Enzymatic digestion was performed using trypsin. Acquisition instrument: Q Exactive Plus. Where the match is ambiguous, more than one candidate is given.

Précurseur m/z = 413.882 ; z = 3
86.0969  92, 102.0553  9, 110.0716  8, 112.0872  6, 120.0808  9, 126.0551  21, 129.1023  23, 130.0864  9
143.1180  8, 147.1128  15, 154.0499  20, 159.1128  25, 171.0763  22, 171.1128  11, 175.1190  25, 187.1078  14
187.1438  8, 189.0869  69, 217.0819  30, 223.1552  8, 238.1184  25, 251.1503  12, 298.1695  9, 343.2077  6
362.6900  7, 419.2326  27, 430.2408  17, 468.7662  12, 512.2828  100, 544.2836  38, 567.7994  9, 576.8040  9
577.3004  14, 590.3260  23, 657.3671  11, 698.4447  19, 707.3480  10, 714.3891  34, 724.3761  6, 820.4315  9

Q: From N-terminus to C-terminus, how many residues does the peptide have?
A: Peptide length = 10 residues.

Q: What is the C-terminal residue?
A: R = arginine.

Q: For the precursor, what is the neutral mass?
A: 1238.624 Da, calculated as (m/z − 1.00728) × 3.

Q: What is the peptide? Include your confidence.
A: SESVIETYRR
Estimated confidence: 99%

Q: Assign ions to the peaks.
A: 86.0969 = imm. L/I | 102.0553 = imm. E | 112.0872 = imm. R-NH3 | 159.1128 = internal SV-CO | 175.1190 = y1 | 187.1078 = internal SV | 189.0869 = a2 | 217.0819 = b2 | 298.1695 = y4²⁺ | 362.6900 = y5²⁺ | 419.2326 = y6²⁺ | 468.7662 = y7²⁺ | 512.2828 = y8²⁺ | 567.7994 = y9-H2O²⁺ | 576.8040 = y9²⁺ | 707.3480 = y5-NH3 | 724.3761 = y5 | 820.4315 = y6-NH3

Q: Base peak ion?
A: At m/z 512.2828: y8²⁺, corresponding to the last 8 residues (SVIETYRR), charge 2+.

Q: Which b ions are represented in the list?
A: b2.